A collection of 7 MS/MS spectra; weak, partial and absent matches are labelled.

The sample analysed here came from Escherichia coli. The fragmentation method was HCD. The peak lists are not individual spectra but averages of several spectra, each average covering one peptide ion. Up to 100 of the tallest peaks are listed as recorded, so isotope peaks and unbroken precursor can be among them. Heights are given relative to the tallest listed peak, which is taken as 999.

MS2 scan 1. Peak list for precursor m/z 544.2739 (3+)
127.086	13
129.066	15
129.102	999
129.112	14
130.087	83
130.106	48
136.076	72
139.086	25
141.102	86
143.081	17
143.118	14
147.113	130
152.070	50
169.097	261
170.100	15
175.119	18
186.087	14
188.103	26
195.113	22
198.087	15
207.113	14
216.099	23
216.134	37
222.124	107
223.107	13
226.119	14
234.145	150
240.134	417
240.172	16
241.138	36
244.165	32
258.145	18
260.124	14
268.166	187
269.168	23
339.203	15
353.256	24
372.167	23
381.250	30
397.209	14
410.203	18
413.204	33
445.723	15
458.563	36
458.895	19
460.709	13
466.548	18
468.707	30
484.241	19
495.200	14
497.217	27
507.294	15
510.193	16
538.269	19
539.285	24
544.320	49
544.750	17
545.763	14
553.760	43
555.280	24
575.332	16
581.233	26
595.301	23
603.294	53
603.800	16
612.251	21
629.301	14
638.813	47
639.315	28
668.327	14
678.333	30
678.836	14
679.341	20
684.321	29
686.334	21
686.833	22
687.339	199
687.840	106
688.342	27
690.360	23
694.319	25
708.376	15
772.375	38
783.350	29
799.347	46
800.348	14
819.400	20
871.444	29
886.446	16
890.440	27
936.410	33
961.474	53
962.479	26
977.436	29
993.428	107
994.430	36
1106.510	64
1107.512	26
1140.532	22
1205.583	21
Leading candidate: EKPAVLGHDEAAY[Oxidation]SK [near certain]
Matched intensity: 74%
Organism: Escherichia coli
Fragment matches: 147.113 -> y1, 234.145 -> y2, 413.204 -> y3, 484.241 -> y4, 555.280 -> y5, 684.321 -> y6, 799.347 -> y7, 936.410 -> y8, 468.707 -> y8(2+), 993.428 -> y9, 497.217 -> y9(2+), 1106.510 -> y10, 553.760 -> y10(2+), 1205.583 -> y11, 603.294 -> y11(2+), 638.813 -> y12(2+), 687.339 -> y13(2+), 458.563 -> y13(3+), 258.145 -> b2, 129.102 -> y1-H2O, 130.087 -> y1-NH3, 216.134 -> y2-H2O, 678.333 -> y13-H2O(2+), 240.134 -> b2-H2O, 169.097 -> b3-H2O(2+), 507.294 -> b5-H2O, 339.203 -> b7-H2O(2+), 538.269 -> precursor-H2O(3+), 143.081 -> internal AA, 268.166 -> internal PAV, 381.250 -> internal PAVL, 575.332 -> internal PAVLGH, 136.076 -> imm Y, 130.106 -> y1-H2O 13C, 241.138 -> b2-H2O 13C, 269.168 -> internal PAV 13C, 458.895 -> y13(3+) 13C, 603.800 -> y11(2+) 13C, 639.315 -> y12(2+) 13C, 678.836 -> y13-H2O(2+) 13C, 679.341 -> y13-H2O(2+) 13C2, 687.840 -> y13(2+) 13C, 688.342 -> y13(2+) 13C2, 800.348 -> y7 13C, 994.430 -> y9 13C, 1107.512 -> y10 13C

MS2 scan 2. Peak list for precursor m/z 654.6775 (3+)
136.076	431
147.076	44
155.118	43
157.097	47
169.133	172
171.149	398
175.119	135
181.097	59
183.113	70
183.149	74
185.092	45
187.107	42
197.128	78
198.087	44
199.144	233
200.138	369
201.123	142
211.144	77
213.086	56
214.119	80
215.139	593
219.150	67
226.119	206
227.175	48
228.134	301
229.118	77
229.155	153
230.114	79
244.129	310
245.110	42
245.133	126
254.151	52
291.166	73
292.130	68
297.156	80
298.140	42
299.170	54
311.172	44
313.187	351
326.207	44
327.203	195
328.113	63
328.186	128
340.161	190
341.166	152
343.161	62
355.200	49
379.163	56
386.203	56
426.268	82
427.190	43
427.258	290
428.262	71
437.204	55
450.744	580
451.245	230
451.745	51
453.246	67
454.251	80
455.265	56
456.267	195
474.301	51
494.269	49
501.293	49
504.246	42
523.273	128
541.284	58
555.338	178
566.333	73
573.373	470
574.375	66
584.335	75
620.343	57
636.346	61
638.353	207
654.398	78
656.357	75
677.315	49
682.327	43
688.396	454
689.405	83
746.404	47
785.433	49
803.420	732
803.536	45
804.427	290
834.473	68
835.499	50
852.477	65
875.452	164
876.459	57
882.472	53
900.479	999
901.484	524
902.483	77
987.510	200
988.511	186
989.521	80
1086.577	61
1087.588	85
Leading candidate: VVNIASYQ[Deamidated]VSPN[Deamidated]DVVSIR [near certain]
Matched intensity: 59%
Organism: Escherichia coli
Fragment matches: 175.119 -> y1, 474.301 -> y4, 573.373 -> y5, 688.396 -> y6, 803.420 -> y7, 900.479 -> y8, 450.744 -> y8(2+), 987.510 -> y9, 1086.577 -> y10, 199.144 -> b2, 313.187 -> b3, 426.268 -> b4, 584.335 -> b6, 566.333 -> b6-H2O, 171.149 -> a2, 157.097 -> internal SP-CO, 183.113 -> internal SI-H2O, 185.092 -> internal SP, 187.107 -> internal VS, 200.138 -> internal NI-CO, 201.123 -> internal SI, 213.086 -> internal PN[Deamidated], 214.119 -> internal VN, 228.134 -> internal NI, 229.118 -> internal Q[Deamidated]V, 299.170 -> internal NIA, 327.203 -> internal VNI, 328.113 -> internal PN[Deamidated]D, 386.203 -> internal NIAS, 136.076 -> imm Y, 451.245 -> y8(2+) 13C, 451.745 -> y8(2+) 13C2, 574.375 -> y5 13C, 689.405 -> y6 13C, 804.427 -> y7 13C, 901.484 -> y8 13C, 902.483 -> y8 13C2, 988.511 -> y9 13C, 989.521 -> y9 13C2

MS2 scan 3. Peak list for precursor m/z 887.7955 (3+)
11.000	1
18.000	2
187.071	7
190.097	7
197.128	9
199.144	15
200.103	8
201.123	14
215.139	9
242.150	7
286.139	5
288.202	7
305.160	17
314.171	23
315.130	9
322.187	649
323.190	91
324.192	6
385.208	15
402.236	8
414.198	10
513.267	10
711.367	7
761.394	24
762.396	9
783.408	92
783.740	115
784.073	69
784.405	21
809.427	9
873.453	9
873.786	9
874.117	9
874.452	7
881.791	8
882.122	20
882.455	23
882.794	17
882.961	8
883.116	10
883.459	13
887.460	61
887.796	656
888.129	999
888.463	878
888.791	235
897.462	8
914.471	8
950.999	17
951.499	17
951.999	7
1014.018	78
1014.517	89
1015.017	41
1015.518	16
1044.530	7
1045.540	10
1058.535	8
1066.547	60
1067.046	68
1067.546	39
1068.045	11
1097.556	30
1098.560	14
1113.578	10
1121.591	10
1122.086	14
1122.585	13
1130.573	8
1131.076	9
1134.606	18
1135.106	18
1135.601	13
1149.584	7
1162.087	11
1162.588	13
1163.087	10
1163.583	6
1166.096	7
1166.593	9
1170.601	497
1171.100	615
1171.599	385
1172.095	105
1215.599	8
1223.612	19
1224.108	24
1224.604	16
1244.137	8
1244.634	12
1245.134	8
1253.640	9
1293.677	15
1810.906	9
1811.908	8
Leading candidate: VVDAQPMRFPVQYVNRPNLDFR [near certain]
Matched intensity: 90%
Organism: Escherichia coli
Fragment matches: 322.187 -> y2, 761.394 -> y6, 1293.677 -> y10, 711.367 -> y11(2+), 809.427 -> y13(2+), 783.408 -> y19(3+), 199.144 -> b2, 314.171 -> b3, 385.208 -> b4, 513.267 -> b5, 897.462 -> b8, 1044.530 -> b9, 950.999 -> b16(2+), 1170.601 -> b20(2+), 1244.137 -> b21(2+), 305.160 -> y2-NH3, 1113.578 -> y9-NH3, 1066.547 -> y17-NH3(2+), 1166.096 -> y19-NH3(2+), 1162.087 -> b20-NH3(2+), 881.791 -> precursor-H2O(3+), 882.122 -> precursor-NH3(3+), 887.796 -> precursor(3+), 187.071 -> internal DA, 197.128 -> internal PV, 200.103 -> internal AQ, 286.139 -> internal VDA, 315.130 -> internal DAQ, 414.198 -> internal VDAQ, 323.190 -> y2 13C, 324.192 -> y2 13C2, 762.396 -> y6 13C, 783.740 -> y19(3+) 13C, 784.073 -> y19(3+) 13C2, 784.405 -> y19(3+) 13C3, 882.455 -> precursor-NH3(3+) 13C, 882.794 -> precursor-NH3(3+) 13C2, 883.116 -> precursor-NH3(3+) 13C3, 888.129 -> precursor(3+) 13C, 888.463 -> precursor(3+) 13C2, 888.791 -> precursor(3+) 13C3, 951.499 -> b16(2+) 13C, 951.999 -> b16(2+) 13C2, 1067.046 -> y17-NH3(2+) 13C, 1067.546 -> y17-NH3(2+) 13C2, 1068.045 -> y17-NH3(2+) 13C3, 1162.588 -> b20-NH3(2+) 13C, 1163.087 -> b20-NH3(2+) 13C2, 1163.583 -> b20-NH3(2+) 13C3, 1166.593 -> y19-NH3(2+) 13C, 1171.100 -> b20(2+) 13C, 1171.599 -> b20(2+) 13C2, 1172.095 -> b20(2+) 13C3, 1244.634 -> b21(2+) 13C, 1245.134 -> b21(2+) 13C2

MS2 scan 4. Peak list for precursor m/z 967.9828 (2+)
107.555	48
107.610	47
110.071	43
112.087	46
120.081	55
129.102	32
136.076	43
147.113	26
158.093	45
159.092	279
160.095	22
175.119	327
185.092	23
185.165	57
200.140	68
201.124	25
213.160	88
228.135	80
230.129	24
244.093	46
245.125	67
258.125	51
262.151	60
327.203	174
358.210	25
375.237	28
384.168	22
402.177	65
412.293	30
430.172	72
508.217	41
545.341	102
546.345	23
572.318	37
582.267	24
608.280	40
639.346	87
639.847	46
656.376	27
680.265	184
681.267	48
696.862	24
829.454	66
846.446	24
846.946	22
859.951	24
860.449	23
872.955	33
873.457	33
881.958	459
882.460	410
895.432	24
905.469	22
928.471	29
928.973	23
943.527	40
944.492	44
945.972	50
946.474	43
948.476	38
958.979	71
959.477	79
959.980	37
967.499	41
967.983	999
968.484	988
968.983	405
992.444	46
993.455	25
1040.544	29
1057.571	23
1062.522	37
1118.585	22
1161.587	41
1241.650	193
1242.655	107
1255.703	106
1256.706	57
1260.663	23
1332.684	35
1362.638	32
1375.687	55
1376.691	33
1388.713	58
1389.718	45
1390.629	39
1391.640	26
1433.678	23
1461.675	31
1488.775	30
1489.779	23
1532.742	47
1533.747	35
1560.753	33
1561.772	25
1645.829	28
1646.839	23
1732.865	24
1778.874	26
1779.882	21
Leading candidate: GDAWIDVVNPATEAVISR with a sodium ion in place of a proton (+21.982 Da) (unlocalised) [near certain]
Organism: Escherichia coli
Fragment matches: 175.119 -> y1, 262.151 -> y2, 375.237 -> y3, 545.341 -> y5, 943.527 -> y9, 1057.571 -> y10, 1255.703 -> y12, 696.862 -> y13(2+), 881.958 -> y16(2+), 244.093 -> b3, 430.172 -> b4, 680.265 -> b6, 992.444 -> b9, 1390.629 -> b13, 1461.675 -> b14, 1560.753 -> b15, 158.093 -> y1-NH3, 245.125 -> y2-NH3, 358.210 -> y3-NH3, 656.376 -> y6-H2O, 829.454 -> y8-NH3, 1040.544 -> y10-NH3, 1375.687 -> y13-NH3, 1488.775 -> y14-NH3, 872.955 -> y16-H2O(2+), 402.177 -> a4, 1362.638 -> a13, 1433.678 -> a14, 1532.742 -> a15, 958.979 -> precursor-H2O(2+), 967.983 -> precursor(2+), 185.165 -> internal VI-CO, 201.124 -> internal IS, 213.160 -> internal VI, 230.129 -> internal AW-CO, 258.125 -> internal AW, 508.217 -> internal AWID[Cation:Na], 112.087 -> imm R-NH3, 159.092 -> imm W, 160.095 -> imm W 13C, 546.345 -> y5 13C, 681.267 -> b6 13C, 873.457 -> y16-H2O(2+) 13C, 882.460 -> y16(2+) 13C, 959.477 -> precursor-H2O(2+) 13C, 959.980 -> precursor-H2O(2+) 13C2, 968.484 -> precursor(2+) 13C, 968.983 -> precursor(2+) 13C2, 993.455 -> b9 13C, 1256.706 -> y12 13C, 1376.691 -> y13-NH3 13C, 1391.640 -> b13 13C, 1489.779 -> y14-NH3 13C, 1533.747 -> a15 13C, 1561.772 -> b15 13C

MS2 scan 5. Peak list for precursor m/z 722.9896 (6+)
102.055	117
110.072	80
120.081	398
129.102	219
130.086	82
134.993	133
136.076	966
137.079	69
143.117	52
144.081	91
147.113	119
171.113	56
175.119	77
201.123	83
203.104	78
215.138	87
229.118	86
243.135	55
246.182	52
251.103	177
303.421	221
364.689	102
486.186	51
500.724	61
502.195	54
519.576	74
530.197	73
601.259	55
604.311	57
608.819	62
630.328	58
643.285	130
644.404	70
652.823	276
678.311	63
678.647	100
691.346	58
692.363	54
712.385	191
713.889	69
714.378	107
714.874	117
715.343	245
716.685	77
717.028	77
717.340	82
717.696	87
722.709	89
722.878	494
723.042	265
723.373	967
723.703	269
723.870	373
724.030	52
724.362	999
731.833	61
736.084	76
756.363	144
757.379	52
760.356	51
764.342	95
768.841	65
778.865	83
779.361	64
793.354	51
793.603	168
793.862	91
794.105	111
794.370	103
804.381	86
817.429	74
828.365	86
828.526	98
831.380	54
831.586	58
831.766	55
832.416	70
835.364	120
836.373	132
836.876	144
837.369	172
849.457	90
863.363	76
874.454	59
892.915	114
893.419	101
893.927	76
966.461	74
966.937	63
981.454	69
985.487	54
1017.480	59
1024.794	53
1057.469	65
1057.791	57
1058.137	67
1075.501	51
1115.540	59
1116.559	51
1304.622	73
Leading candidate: YDNHLLEDYTEEEFKQMDTFIDHDRDM[Oxidation]TFSYAAVK [very likely]
Matched intensity: 36%
Organism: Escherichia coli
Fragment matches: 147.113 -> y1, 246.182 -> y2, 1304.622 -> y11, 652.823 -> y11(2+), 778.865 -> y13(2+), 519.576 -> y13(3+), 836.373 -> y14(2+), 892.915 -> y15(2+), 966.461 -> y16(2+), 678.311 -> y17(3+), 760.356 -> y19(3+), 1057.469 -> y26(3+), 530.197 -> b4, 643.285 -> b5, 756.363 -> b6, 500.724 -> b8(2+), 129.102 -> y1-H2O, 130.086 -> y1-NH3, 804.381 -> y14-CH4SO(2+), 251.103 -> a2, 102.055 -> imm E, 110.072 -> imm H, 120.081 -> imm F, 136.076 -> imm Y, 137.079 -> imm Y 13C, 678.647 -> y17(3+) 13C, 757.379 -> b6 13C, 779.361 -> y13(2+) 13C, 836.876 -> y14(2+) 13C, 837.369 -> y14(2+) 13C2, 893.419 -> y15(2+) 13C, 893.927 -> y15(2+) 13C2, 1057.791 -> y26(3+) 13C, 1058.137 -> y26(3+) 13C2

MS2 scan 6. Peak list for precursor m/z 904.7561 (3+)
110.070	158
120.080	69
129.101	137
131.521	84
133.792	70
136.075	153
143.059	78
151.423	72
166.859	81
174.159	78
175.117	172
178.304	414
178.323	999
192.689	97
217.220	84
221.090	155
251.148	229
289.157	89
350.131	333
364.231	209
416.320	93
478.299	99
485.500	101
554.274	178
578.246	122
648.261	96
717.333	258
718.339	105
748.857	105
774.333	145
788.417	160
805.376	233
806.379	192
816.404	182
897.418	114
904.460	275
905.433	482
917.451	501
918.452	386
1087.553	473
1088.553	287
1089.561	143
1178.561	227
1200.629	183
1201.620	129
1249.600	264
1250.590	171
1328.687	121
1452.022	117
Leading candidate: YGEVENVEFN[Deamidated]SDGALGITVYHQNR [likely]; else YGEVEN[Deamidated]VEFNSDGALGITVYHQNR [long shot]
The doubt is over which residue is modified.
Organism: Escherichia coli
Fragment matches, taking the likeliest candidate: 175.117 -> y1, 289.157 -> y2, 554.274 -> y4, 717.333 -> y5, 816.404 -> y6, 917.451 -> y7, 1087.553 -> y9, 1200.629 -> y10, 1328.687 -> y12, 221.090 -> b2, 350.131 -> b3, 578.246 -> b5, 774.333 -> b7-NH3, 110.070 -> imm H, 120.080 -> imm F, 136.075 -> imm Y, 718.339 -> y5 13C, 918.452 -> y7 13C, 1088.553 -> y9 13C, 1089.561 -> y9 13C2, 1201.620 -> y10 13C

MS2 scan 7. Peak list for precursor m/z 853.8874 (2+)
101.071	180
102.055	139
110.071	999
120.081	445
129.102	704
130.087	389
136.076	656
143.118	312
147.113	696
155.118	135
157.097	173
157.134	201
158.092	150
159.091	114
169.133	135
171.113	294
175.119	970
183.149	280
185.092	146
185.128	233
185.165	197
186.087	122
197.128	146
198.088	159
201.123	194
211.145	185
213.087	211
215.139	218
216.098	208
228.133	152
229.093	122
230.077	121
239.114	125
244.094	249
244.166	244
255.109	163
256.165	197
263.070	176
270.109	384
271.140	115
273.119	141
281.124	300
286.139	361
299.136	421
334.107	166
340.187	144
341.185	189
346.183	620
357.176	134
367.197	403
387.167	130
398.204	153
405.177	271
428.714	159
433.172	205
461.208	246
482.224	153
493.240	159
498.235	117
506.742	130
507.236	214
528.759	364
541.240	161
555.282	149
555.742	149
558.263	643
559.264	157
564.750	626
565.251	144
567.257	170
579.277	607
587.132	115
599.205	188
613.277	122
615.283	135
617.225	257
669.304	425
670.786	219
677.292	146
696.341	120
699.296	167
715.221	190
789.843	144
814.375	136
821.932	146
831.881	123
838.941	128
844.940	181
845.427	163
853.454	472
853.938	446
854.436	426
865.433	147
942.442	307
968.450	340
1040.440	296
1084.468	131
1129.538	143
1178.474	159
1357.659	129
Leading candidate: GGTTVIAFVEDPDGYK plus a potassium ion in place of a proton (+37.956 Da), site not determined [very likely]
Organism: Escherichia coli
Fragment matches: 147.113 -> y1, 367.197 -> y3, 482.224 -> y4, 579.277 -> y5, 1178.474 -> y10, 216.098 -> b3, 129.102 -> y1-H2O, 130.087 -> y1-NH3, 198.088 -> b3-H2O, 299.136 -> b4-H2O, 398.204 -> b5-H2O, 102.055 -> imm E, 120.081 -> imm F, 136.076 -> imm Y